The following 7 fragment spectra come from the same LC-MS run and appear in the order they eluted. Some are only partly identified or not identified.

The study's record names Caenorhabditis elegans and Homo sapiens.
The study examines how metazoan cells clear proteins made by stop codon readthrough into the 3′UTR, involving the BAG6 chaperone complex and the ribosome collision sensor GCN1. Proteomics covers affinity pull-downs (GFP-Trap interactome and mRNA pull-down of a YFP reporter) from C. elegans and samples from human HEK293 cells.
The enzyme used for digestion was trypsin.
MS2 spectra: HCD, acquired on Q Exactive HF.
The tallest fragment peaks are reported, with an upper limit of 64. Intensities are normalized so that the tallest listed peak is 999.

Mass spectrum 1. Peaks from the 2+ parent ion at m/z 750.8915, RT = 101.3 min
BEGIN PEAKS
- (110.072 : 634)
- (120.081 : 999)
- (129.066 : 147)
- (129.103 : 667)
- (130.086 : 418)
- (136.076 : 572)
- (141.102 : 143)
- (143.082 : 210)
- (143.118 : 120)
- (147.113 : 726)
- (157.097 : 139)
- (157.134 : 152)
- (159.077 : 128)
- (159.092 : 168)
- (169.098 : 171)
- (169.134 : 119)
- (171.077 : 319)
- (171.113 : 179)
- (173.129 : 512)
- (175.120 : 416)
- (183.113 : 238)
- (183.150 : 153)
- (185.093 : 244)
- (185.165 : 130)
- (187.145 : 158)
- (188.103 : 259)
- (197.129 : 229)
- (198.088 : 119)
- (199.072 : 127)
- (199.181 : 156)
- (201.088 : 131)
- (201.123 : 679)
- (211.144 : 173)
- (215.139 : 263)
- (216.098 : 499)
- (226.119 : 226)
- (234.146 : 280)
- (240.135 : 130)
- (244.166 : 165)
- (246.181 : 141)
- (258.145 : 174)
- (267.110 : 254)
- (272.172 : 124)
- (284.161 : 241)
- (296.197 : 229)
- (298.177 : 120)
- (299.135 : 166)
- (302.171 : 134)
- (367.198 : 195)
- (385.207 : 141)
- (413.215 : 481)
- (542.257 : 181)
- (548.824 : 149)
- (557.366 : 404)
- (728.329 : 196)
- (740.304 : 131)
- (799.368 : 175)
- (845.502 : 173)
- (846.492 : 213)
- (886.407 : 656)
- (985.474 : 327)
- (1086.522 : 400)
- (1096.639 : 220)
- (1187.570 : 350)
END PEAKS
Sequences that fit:
1. ISLTTVSAWEHEK [confident, 99%]
PTMs: none
Chemical formula: C67H105N17O22
Calculated mass: 1499.7620 Da
Precursor error: +4.3 ppm
Fragment matches:
BEGIN PEAKS
- (110.072 : 634) (imm H)
- (120.081 : 999) (unknown)
- (129.066 : 147) (unknown)
- (129.103 : 667) (y1-H2O+)
- (130.086 : 418) (y1-NH3+)
- (136.076 : 572) (unknown)
- (141.102 : 143) (unknown)
- (143.082 : 210) (unknown)
- (143.118 : 120) (unknown)
- (147.113 : 726) (y1+)
- (157.097 : 139) (unknown)
- (157.134 : 152) (unknown)
- (159.077 : 128) (unknown)
- (159.092 : 168) (imm W)
- (169.098 : 171) (unknown)
- (169.134 : 119) (unknown)
- (171.077 : 319) (unknown)
- (171.113 : 179) (unknown)
- (173.129 : 512) (a2+)
- (175.120 : 416) (unknown)
- (183.113 : 238) (b2-H2O+)
- (183.150 : 153) (unknown)
- (185.093 : 244) (unknown)
- (185.165 : 130) (unknown)
- (187.145 : 158) (unknown)
- (188.103 : 259) (unknown)
- (197.129 : 229) (unknown)
- (198.088 : 119) (unknown)
- (199.072 : 127) (unknown)
- (199.181 : 156) (unknown)
- (201.088 : 131) (unknown)
- (201.123 : 679) (b2+)
- (211.144 : 173) (unknown)
- (215.139 : 263) (unknown)
- (216.098 : 499) (unknown)
- (226.119 : 226) (unknown)
- (234.146 : 280) (unknown)
- (240.135 : 130) (unknown)
- (244.166 : 165) (unknown)
- (246.181 : 141) (unknown)
- (258.145 : 174) (y2-H2O+)
- (267.110 : 254) (unknown)
- (272.172 : 124) (unknown)
- (284.161 : 241) (int SLT-H2O)
- (296.197 : 229) (b3-H2O+)
- (298.177 : 120) (unknown)
- (299.135 : 166) (unknown)
- (302.171 : 134) (int SLT)
- (367.198 : 195) (unknown)
- (385.207 : 141) (unknown)
- (413.215 : 481) (y3+)
- (542.257 : 181) (y4+)
- (548.824 : 149) (unknown)
- (557.366 : 404) (unknown)
- (728.329 : 196) (unknown)
- (740.304 : 131) (unknown)
- (799.368 : 175) (y6+)
- (845.502 : 173) (unknown)
- (846.492 : 213) (unknown)
- (886.407 : 656) (y7+)
- (985.474 : 327) (y8+)
- (1086.522 : 400) (y9+)
- (1096.639 : 220) (unknown)
- (1187.570 : 350) (y10+)
END PEAKS

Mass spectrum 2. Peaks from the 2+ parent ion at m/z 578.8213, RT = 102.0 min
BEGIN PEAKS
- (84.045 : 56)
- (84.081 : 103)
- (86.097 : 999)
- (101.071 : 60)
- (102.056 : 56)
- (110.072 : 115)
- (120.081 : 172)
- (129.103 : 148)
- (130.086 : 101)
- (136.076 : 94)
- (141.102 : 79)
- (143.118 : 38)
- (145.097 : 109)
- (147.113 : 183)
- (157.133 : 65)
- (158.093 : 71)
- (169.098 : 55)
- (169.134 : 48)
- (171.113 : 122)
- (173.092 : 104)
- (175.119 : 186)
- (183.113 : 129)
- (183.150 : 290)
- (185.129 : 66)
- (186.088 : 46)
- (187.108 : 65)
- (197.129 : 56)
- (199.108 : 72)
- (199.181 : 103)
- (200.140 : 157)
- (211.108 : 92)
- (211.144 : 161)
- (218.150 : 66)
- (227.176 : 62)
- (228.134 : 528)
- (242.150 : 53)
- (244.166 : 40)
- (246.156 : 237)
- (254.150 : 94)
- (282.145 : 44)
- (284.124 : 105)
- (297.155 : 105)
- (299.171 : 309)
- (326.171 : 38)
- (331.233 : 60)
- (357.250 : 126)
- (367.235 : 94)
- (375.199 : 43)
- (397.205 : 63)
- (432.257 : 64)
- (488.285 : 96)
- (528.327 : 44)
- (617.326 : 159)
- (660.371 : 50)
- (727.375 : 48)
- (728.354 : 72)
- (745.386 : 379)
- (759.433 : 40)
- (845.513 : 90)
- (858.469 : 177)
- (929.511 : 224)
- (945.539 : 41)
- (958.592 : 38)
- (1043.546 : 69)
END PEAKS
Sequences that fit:
1. LNALQELEAR [confident, 99%]
PTMs: none
Chemical formula: C49H85N15O17
Calculated mass: 1155.6248 Da
Precursor error: +2.8 ppm
Fragment matches:
BEGIN PEAKS
- (84.045 : 56) (imm E-H2O)
- (84.081 : 103) (unknown)
- (86.097 : 999) (imm L/I)
- (101.071 : 60) (imm Q)
- (102.056 : 56) (imm E)
- (110.072 : 115) (unknown)
- (120.081 : 172) (unknown)
- (129.103 : 148) (unknown)
- (130.086 : 101) (unknown)
- (136.076 : 94) (unknown)
- (141.102 : 79) (unknown)
- (143.118 : 38) (unknown)
- (145.097 : 109) (unknown)
- (147.113 : 183) (unknown)
- (157.133 : 65) (int AL-CO)
- (158.093 : 71) (y1-NH3+)
- (169.098 : 55) (unknown)
- (169.134 : 48) (unknown)
- (171.113 : 122) (unknown)
- (173.092 : 104) (unknown)
- (175.119 : 186) (y1+)
- (183.113 : 129) (unknown)
- (183.150 : 290) (unknown)
- (185.129 : 66) (int AL)
- (186.088 : 46) (int NA)
- (187.108 : 65) (unknown)
- (197.129 : 56) (unknown)
- (199.108 : 72) (unknown)
- (199.181 : 103) (unknown)
- (200.140 : 157) (a2+)
- (211.108 : 92) (b2-NH3+)
- (211.144 : 161) (unknown)
- (218.150 : 66) (unknown)
- (227.176 : 62) (unknown)
- (228.134 : 528) (b2+)
- (242.150 : 53) (int LQ)
- (244.166 : 40) (unknown)
- (246.156 : 237) (y2+)
- (254.150 : 94) (unknown)
- (282.145 : 44) (b3-NH3+)
- (284.124 : 105) (unknown)
- (297.155 : 105) (unknown)
- (299.171 : 309) (b3+)
- (326.171 : 38) (unknown)
- (331.233 : 60) (unknown)
- (357.250 : 126) (unknown)
- (367.235 : 94) (unknown)
- (375.199 : 43) (y3+)
- (397.205 : 63) (unknown)
- (432.257 : 64) (unknown)
- (488.285 : 96) (y4+)
- (528.327 : 44) (unknown)
- (617.326 : 159) (y5+)
- (660.371 : 50) (unknown)
- (727.375 : 48) (y6-H2O+)
- (728.354 : 72) (y6-NH3+)
- (745.386 : 379) (y6+)
- (759.433 : 40) (unknown)
- (845.513 : 90) (unknown)
- (858.469 : 177) (y7+)
- (929.511 : 224) (y8+)
- (945.539 : 41) (unknown)
- (958.592 : 38) (unknown)
- (1043.546 : 69) (y9+)
END PEAKS

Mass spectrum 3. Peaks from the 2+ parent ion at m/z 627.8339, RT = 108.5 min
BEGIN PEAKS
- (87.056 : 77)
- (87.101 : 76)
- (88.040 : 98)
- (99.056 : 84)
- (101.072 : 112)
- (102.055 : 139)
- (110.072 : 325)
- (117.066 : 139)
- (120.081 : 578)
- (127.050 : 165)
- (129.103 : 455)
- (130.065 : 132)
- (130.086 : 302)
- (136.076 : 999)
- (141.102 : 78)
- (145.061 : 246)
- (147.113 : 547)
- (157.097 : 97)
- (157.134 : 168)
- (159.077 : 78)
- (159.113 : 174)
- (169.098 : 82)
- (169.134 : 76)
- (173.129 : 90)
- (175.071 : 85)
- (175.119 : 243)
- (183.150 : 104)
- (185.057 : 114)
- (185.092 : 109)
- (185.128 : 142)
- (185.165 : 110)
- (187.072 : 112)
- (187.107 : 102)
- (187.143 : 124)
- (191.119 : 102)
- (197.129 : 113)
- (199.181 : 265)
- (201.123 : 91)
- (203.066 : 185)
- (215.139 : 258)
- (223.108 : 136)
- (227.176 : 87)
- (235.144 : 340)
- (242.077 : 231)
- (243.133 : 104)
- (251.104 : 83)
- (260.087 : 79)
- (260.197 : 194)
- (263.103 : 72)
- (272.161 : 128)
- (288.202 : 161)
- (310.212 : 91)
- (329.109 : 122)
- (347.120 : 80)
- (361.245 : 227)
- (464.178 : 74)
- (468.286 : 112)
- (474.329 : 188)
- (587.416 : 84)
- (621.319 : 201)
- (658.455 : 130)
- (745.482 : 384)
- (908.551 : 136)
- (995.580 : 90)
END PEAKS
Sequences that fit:
1. GSDSYSAILTIK [confident, 99%]
PTMs: none
Chemical formula: C55H91N13O20
Calculated mass: 1253.6503 Da
Precursor error: +2.3 ppm
Fragment matches:
BEGIN PEAKS
- (87.056 : 77) (unknown)
- (87.101 : 76) (unknown)
- (88.040 : 98) (imm D)
- (99.056 : 84) (unknown)
- (101.072 : 112) (unknown)
- (102.055 : 139) (unknown)
- (110.072 : 325) (unknown)
- (117.066 : 139) (a2+)
- (120.081 : 578) (unknown)
- (127.050 : 165) (b2-H2O+)
- (129.103 : 455) (y1-H2O+)
- (130.065 : 132) (unknown)
- (130.086 : 302) (y1-NH3+)
- (136.076 : 999) (imm Y)
- (141.102 : 78) (unknown)
- (145.061 : 246) (b2+)
- (147.113 : 547) (y1+)
- (157.097 : 97) (unknown)
- (157.134 : 168) (unknown)
- (159.077 : 78) (unknown)
- (159.113 : 174) (unknown)
- (169.098 : 82) (unknown)
- (169.134 : 76) (unknown)
- (173.129 : 90) (unknown)
- (175.071 : 85) (unknown)
- (175.119 : 243) (unknown)
- (183.150 : 104) (unknown)
- (185.057 : 114) (unknown)
- (185.092 : 109) (unknown)
- (185.128 : 142) (unknown)
- (185.165 : 110) (unknown)
- (187.072 : 112) (unknown)
- (187.107 : 102) (unknown)
- (187.143 : 124) (unknown)
- (191.119 : 102) (unknown)
- (197.129 : 113) (unknown)
- (199.181 : 265) (unknown)
- (201.123 : 91) (unknown)
- (203.066 : 185) (unknown)
- (215.139 : 258) (unknown)
- (223.108 : 136) (unknown)
- (227.176 : 87) (unknown)
- (235.144 : 340) (unknown)
- (242.077 : 231) (b3-H2O+)
- (243.133 : 104) (unknown)
- (251.104 : 83) (unknown)
- (260.087 : 79) (b3+)
- (260.197 : 194) (y2+)
- (263.103 : 72) (unknown)
- (272.161 : 128) (int SAI)
- (288.202 : 161) (unknown)
- (310.212 : 91) (unknown)
- (329.109 : 122) (b4-H2O+)
- (347.120 : 80) (b4+)
- (361.245 : 227) (y3+)
- (464.178 : 74) (unknown)
- (468.286 : 112) (unknown)
- (474.329 : 188) (y4+)
- (587.416 : 84) (y5+)
- (621.319 : 201) (unknown)
- (658.455 : 130) (y6+)
- (745.482 : 384) (y7+)
- (908.551 : 136) (y8+)
- (995.580 : 90) (y9+)
END PEAKS

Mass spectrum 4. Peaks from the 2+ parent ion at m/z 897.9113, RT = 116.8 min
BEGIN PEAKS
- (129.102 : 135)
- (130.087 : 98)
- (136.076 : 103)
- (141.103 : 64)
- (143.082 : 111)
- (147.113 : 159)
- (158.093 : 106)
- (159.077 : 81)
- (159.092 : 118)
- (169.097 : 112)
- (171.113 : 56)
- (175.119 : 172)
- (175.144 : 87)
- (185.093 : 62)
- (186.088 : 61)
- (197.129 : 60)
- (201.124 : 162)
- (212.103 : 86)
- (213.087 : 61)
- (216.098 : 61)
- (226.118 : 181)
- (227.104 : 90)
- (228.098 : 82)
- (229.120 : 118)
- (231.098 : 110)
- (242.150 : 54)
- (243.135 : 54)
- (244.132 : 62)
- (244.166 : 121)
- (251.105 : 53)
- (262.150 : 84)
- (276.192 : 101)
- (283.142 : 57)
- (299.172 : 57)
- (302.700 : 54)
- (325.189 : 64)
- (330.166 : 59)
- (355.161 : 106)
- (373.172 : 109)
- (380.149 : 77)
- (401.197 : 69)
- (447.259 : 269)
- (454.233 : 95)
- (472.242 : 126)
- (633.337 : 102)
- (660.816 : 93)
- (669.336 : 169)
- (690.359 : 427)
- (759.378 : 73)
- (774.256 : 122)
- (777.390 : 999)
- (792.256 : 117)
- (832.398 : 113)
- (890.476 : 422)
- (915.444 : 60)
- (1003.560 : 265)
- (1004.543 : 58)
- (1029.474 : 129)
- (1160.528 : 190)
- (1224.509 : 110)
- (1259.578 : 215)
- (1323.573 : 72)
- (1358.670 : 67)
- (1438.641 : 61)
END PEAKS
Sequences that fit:
1. AATEVVM(+15.99)NMYPFYSR [possible, 55%]
2. AATEVVMNM(+15.99)YPFYSR [possible, 45%]
Fragment matches for the leading candidate:
BEGIN PEAKS
- (129.102 : 135) (unknown)
- (130.087 : 98) (unknown)
- (136.076 : 103) (imm Y)
- (141.103 : 64) (unknown)
- (143.082 : 111) (b2+)
- (147.113 : 159) (unknown)
- (158.093 : 106) (y1-NH3+)
- (159.077 : 81) (unknown)
- (159.092 : 118) (unknown)
- (169.097 : 112) (unknown)
- (171.113 : 56) (unknown)
- (175.119 : 172) (y1+)
- (175.144 : 87) (unknown)
- (185.093 : 62) (unknown)
- (186.088 : 61) (unknown)
- (197.129 : 60) (unknown)
- (201.124 : 162) (unknown)
- (212.103 : 86) (unknown)
- (213.087 : 61) (unknown)
- (216.098 : 61) (unknown)
- (226.118 : 181) (b3-H2O+)
- (227.104 : 90) (unknown)
- (228.098 : 82) (unknown)
- (229.120 : 118) (unknown)
- (231.098 : 110) (unknown)
- (242.150 : 54) (unknown)
- (243.135 : 54) (unknown)
- (244.132 : 62) (b3+)
- (244.166 : 121) (unknown)
- (251.105 : 53) (unknown)
- (262.150 : 84) (y2+)
- (276.192 : 101) (unknown)
- (283.142 : 57) (unknown)
- (299.172 : 57) (unknown)
- (302.700 : 54) (unknown)
- (325.189 : 64) (unknown)
- (330.166 : 59) (int TEV)
- (355.161 : 106) (b4-H2O+)
- (373.172 : 109) (b4+)
- (380.149 : 77) (unknown)
- (401.197 : 69) (unknown)
- (447.259 : 269) (unknown)
- (454.233 : 95) (b5-H2O+)
- (472.242 : 126) (b5+)
- (633.337 : 102) (unknown)
- (660.816 : 93) (unknown)
- (669.336 : 169) (y5+)
- (690.359 : 427) (unknown)
- (759.378 : 73) (unknown)
- (774.256 : 122) (unknown)
- (777.390 : 999) (unknown)
- (792.256 : 117) (unknown)
- (832.398 : 113) (b8+)
- (890.476 : 422) (unknown)
- (915.444 : 60) (unknown)
- (1003.560 : 265) (unknown)
- (1004.543 : 58) (unknown)
- (1029.474 : 129) (unknown)
- (1160.528 : 190) (y9-CH4SO+)
- (1224.509 : 110) (y9+)
- (1259.578 : 215) (unknown)
- (1323.573 : 72) (y10+)
- (1358.670 : 67) (unknown)
- (1438.641 : 61) (unknown)
END PEAKS

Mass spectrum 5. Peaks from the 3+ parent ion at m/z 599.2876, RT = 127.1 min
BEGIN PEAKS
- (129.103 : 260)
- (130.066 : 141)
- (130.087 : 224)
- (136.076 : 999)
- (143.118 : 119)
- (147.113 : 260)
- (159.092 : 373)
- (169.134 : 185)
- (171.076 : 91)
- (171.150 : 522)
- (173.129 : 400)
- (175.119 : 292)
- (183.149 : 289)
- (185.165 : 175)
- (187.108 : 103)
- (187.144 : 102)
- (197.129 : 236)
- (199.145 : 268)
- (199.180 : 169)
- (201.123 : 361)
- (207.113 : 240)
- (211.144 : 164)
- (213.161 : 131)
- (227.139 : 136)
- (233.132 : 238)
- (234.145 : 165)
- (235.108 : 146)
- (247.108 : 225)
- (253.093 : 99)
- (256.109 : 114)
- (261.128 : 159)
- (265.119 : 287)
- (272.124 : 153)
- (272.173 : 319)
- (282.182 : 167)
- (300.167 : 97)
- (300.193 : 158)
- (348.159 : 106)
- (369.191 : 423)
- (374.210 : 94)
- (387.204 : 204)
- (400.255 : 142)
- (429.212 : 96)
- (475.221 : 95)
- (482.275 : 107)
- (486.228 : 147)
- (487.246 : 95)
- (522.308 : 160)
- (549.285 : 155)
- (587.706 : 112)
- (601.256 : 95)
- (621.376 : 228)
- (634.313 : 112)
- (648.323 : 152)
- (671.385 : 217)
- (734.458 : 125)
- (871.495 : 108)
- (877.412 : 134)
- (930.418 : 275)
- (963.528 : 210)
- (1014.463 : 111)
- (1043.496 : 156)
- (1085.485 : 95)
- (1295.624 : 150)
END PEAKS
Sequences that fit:
1. EYSIM(+15.99)LITDLDHDSK [probable, 90%]
PTMs: oxidation on M5
Chemical formula: C77H122N18O29S
Calculated mass: 1794.8346 Da
Precursor error: +3.6 ppm
Fragment matches:
BEGIN PEAKS
- (129.103 : 260) (y1-H2O+)
- (130.066 : 141) (unknown)
- (130.087 : 224) (y1-NH3+)
- (136.076 : 999) (imm Y)
- (143.118 : 119) (unknown)
- (147.113 : 260) (y1+)
- (159.092 : 373) (unknown)
- (169.134 : 185) (unknown)
- (171.076 : 91) (unknown)
- (171.150 : 522) (unknown)
- (173.129 : 400) (unknown)
- (175.119 : 292) (unknown)
- (183.149 : 289) (unknown)
- (185.165 : 175) (unknown)
- (187.108 : 103) (unknown)
- (187.144 : 102) (unknown)
- (197.129 : 236) (unknown)
- (199.145 : 268) (unknown)
- (199.180 : 169) (unknown)
- (201.123 : 361) (unknown)
- (207.113 : 240) (unknown)
- (211.144 : 164) (unknown)
- (213.161 : 131) (unknown)
- (227.139 : 136) (unknown)
- (233.132 : 238) (unknown)
- (234.145 : 165) (y2+)
- (235.108 : 146) (y4-NH3++)
- (247.108 : 225) (unknown)
- (253.093 : 99) (unknown)
- (256.109 : 114) (unknown)
- (261.128 : 159) (unknown)
- (265.119 : 287) (a2+)
- (272.124 : 153) (unknown)
- (272.173 : 319) (unknown)
- (282.182 : 167) (unknown)
- (300.167 : 97) (unknown)
- (300.193 : 158) (unknown)
- (348.159 : 106) (int SIM(+15.99))
- (369.191 : 423) (unknown)
- (374.210 : 94) (int IM(+15.99)L)
- (387.204 : 204) (unknown)
- (400.255 : 142) (unknown)
- (429.212 : 96) (unknown)
- (475.221 : 95) (b4-H2O+)
- (482.275 : 107) (unknown)
- (486.228 : 147) (y4+)
- (487.246 : 95) (unknown)
- (522.308 : 160) (unknown)
- (549.285 : 155) (unknown)
- (587.706 : 112) (unknown)
- (601.256 : 95) (y5+)
- (621.376 : 228) (unknown)
- (634.313 : 112) (unknown)
- (648.323 : 152) (unknown)
- (671.385 : 217) (unknown)
- (734.458 : 125) (unknown)
- (871.495 : 108) (unknown)
- (877.412 : 134) (unknown)
- (930.418 : 275) (y8+)
- (963.528 : 210) (unknown)
- (1014.463 : 111) (unknown)
- (1043.496 : 156) (y9+)
- (1085.485 : 95) (unknown)
- (1295.624 : 150) (unknown)
END PEAKS

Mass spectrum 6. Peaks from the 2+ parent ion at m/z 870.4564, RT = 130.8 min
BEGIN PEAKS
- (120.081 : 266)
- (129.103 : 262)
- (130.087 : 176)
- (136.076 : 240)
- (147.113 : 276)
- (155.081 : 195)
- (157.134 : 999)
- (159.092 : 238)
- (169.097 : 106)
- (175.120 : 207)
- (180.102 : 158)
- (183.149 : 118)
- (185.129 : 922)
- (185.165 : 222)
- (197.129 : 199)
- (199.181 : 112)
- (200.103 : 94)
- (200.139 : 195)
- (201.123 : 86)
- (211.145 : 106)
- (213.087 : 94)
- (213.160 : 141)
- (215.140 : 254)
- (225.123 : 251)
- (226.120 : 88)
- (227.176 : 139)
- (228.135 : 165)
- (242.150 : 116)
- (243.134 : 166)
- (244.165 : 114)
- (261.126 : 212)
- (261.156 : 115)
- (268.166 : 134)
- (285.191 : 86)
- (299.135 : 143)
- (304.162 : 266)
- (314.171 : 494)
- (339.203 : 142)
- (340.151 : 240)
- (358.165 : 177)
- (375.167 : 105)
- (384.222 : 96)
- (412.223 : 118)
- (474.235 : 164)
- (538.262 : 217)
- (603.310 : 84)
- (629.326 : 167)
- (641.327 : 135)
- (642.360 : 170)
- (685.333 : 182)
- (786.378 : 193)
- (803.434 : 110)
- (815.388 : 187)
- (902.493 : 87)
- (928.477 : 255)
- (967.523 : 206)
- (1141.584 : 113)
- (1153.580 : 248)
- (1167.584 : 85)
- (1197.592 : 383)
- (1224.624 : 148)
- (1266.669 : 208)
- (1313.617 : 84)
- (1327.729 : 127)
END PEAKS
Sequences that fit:
1. AAGIM(+15.99)LANDLIHEDLK [probable, 90%]
PTMs: oxidation on M5
Chemical formula: C75H126N20O25S
Calculated mass: 1738.8924 Da
Precursor error: +3.4 ppm
Fragment matches:
BEGIN PEAKS
- (120.081 : 266) (unknown)
- (129.103 : 262) (y1-H2O+)
- (130.087 : 176) (y1-NH3+)
- (136.076 : 240) (unknown)
- (147.113 : 276) (y1+)
- (155.081 : 195) (unknown)
- (157.134 : 999) (unknown)
- (159.092 : 238) (unknown)
- (169.097 : 106) (unknown)
- (175.120 : 207) (unknown)
- (180.102 : 158) (unknown)
- (183.149 : 118) (unknown)
- (185.129 : 922) (unknown)
- (185.165 : 222) (unknown)
- (197.129 : 199) (unknown)
- (199.181 : 112) (unknown)
- (200.103 : 94) (b3+)
- (200.139 : 195) (unknown)
- (201.123 : 86) (unknown)
- (211.145 : 106) (unknown)
- (213.087 : 94) (unknown)
- (213.160 : 141) (unknown)
- (215.140 : 254) (unknown)
- (225.123 : 251) (unknown)
- (226.120 : 88) (unknown)
- (227.176 : 139) (unknown)
- (228.135 : 165) (unknown)
- (242.150 : 116) (unknown)
- (243.134 : 166) (unknown)
- (244.165 : 114) (unknown)
- (261.126 : 212) (unknown)
- (261.156 : 115) (unknown)
- (268.166 : 134) (unknown)
- (285.191 : 86) (unknown)
- (299.135 : 143) (unknown)
- (304.162 : 266) (unknown)
- (314.171 : 494) (unknown)
- (339.203 : 142) (unknown)
- (340.151 : 240) (unknown)
- (358.165 : 177) (unknown)
- (375.167 : 105) (unknown)
- (384.222 : 96) (unknown)
- (412.223 : 118) (unknown)
- (474.235 : 164) (unknown)
- (538.262 : 217) (unknown)
- (603.310 : 84) (unknown)
- (629.326 : 167) (unknown)
- (641.327 : 135) (y5+)
- (642.360 : 170) (unknown)
- (685.333 : 182) (unknown)
- (786.378 : 193) (unknown)
- (803.434 : 110) (unknown)
- (815.388 : 187) (unknown)
- (902.493 : 87) (unknown)
- (928.477 : 255) (unknown)
- (967.523 : 206) (unknown)
- (1141.584 : 113) (unknown)
- (1153.580 : 248) (unknown)
- (1167.584 : 85) (y10+)
- (1197.592 : 383) (unknown)
- (1224.624 : 148) (unknown)
- (1266.669 : 208) (unknown)
- (1313.617 : 84) (unknown)
- (1327.729 : 127) (unknown)
END PEAKS
Probable second peptide in the scan: AIELDPSNITFYNNK (2+), giving b2+ 185.129, y2+ 261.156, b3+ 314.171, y4+ 538.262, y5+ 685.333, y6+ 786.378, y10+ 1197.592

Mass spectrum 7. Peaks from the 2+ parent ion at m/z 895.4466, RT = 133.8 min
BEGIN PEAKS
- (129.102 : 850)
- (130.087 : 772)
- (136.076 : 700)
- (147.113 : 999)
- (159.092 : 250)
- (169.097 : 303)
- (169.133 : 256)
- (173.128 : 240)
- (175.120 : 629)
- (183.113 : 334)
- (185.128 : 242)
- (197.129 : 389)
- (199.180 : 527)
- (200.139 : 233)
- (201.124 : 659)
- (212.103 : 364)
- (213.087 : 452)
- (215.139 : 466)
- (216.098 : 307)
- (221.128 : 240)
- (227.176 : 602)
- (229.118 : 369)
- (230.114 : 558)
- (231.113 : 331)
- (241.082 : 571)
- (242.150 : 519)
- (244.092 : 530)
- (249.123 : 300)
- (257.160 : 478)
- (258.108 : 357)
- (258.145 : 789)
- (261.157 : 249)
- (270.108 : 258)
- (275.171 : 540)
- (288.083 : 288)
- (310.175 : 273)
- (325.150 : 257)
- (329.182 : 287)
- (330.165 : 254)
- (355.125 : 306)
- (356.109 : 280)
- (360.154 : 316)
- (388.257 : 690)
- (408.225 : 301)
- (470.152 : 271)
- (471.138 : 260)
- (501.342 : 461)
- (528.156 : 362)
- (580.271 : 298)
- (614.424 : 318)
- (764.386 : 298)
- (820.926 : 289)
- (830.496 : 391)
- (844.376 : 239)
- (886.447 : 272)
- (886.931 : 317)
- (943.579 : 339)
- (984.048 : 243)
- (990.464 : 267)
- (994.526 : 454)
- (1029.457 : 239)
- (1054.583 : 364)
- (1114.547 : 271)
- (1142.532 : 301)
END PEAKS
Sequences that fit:
1. QEDDGSSQLTDLLLQK [confident, 99%]
PTMs: none
Chemical formula: C74H124N20O31
Calculated mass: 1788.8741 Da
Precursor error: +2.5 ppm
Fragment matches:
BEGIN PEAKS
- (129.102 : 850) (y1-H2O+)
- (130.087 : 772) (y1-NH3+)
- (136.076 : 700) (unknown)
- (147.113 : 999) (y1+)
- (159.092 : 250) (unknown)
- (169.097 : 303) (unknown)
- (169.133 : 256) (unknown)
- (173.128 : 240) (unknown)
- (175.120 : 629) (unknown)
- (183.113 : 334) (unknown)
- (185.128 : 242) (unknown)
- (197.129 : 389) (unknown)
- (199.180 : 527) (unknown)
- (200.139 : 233) (unknown)
- (201.124 : 659) (unknown)
- (212.103 : 364) (unknown)
- (213.087 : 452) (unknown)
- (215.139 : 466) (unknown)
- (216.098 : 307) (unknown)
- (221.128 : 240) (unknown)
- (227.176 : 602) (unknown)
- (229.118 : 369) (unknown)
- (230.114 : 558) (a2+)
- (231.113 : 331) (unknown)
- (241.082 : 571) (b2-NH3+)
- (242.150 : 519) (unknown)
- (244.092 : 530) (unknown)
- (249.123 : 300) (unknown)
- (257.160 : 478) (y2-H2O+)
- (258.108 : 357) (b2+)
- (258.145 : 789) (y2-NH3+)
- (261.157 : 249) (unknown)
- (270.108 : 258) (unknown)
- (275.171 : 540) (y2+)
- (288.083 : 288) (int DDG)
- (310.175 : 273) (unknown)
- (325.150 : 257) (unknown)
- (329.182 : 287) (int SQL)
- (330.165 : 254) (int LTD)
- (355.125 : 306) (b3-H2O+)
- (356.109 : 280) (b3-NH3+)
- (360.154 : 316) (unknown)
- (388.257 : 690) (y3+)
- (408.225 : 301) (unknown)
- (470.152 : 271) (b4-H2O+)
- (471.138 : 260) (b4-NH3+)
- (501.342 : 461) (y4+)
- (528.156 : 362) (b5-NH3+)
- (580.271 : 298) (unknown)
- (614.424 : 318) (y5+)
- (764.386 : 298) (unknown)
- (820.926 : 289) (unknown)
- (830.496 : 391) (y7+)
- (844.376 : 239) (unknown)
- (886.447 : 272) (prec-H2O++)
- (886.931 : 317) (prec-NH3++)
- (943.579 : 339) (y8+)
- (984.048 : 243) (unknown)
- (990.464 : 267) (unknown)
- (994.526 : 454) (unknown)
- (1029.457 : 239) (unknown)
- (1054.583 : 364) (unknown)
- (1114.547 : 271) (unknown)
- (1142.532 : 301) (unknown)
END PEAKS